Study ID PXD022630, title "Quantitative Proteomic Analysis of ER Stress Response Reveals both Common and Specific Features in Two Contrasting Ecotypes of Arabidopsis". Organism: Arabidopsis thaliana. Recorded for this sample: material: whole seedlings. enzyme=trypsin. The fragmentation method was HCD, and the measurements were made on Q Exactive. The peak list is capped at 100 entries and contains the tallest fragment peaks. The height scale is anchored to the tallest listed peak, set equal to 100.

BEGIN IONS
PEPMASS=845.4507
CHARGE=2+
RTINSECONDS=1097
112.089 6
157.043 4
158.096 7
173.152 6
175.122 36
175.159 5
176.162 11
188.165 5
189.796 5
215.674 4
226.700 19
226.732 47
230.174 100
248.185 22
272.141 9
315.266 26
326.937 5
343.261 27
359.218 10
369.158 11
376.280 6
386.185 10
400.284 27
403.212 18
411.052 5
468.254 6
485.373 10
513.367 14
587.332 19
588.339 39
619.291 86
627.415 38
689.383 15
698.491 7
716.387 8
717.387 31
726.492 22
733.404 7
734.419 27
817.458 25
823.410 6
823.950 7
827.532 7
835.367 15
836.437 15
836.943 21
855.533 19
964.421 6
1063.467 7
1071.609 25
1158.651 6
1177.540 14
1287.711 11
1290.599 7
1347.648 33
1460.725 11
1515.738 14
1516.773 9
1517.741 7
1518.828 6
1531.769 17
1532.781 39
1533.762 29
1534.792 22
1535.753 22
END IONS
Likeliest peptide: [+229.1629]-LGLNVETDSENNR [99%]
Calculated mass: 1688.8532 Da
Mass error: +19.9 ppm
Intensity explained: 56%
Backbone bonds with an ion: 10 of 12
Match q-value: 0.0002
Order taken from the database: T7-D8
Marked peaks:
ion	m/z
y1	175.122
y3	403.212
y5	619.291
y7	835.367
y8	964.421
y9	1063.467
y10	1177.540
y11	1290.599
y12	1347.648
b1	343.261
b2	400.284
b3	513.367
b4	627.415
b5	726.492
b6	855.533
b8	1071.609
b9	1158.651
b10	1287.711
b12	1515.738
y1-NH3	158.096
y2-NH3	272.141
y3-NH3	386.185
a1	315.266
a3	485.373
a5	698.491
a6	827.532
precursor-H2O^2	836.437
precursor-NH3^2	836.943
imm R-NH3	112.089
intact tag	230.174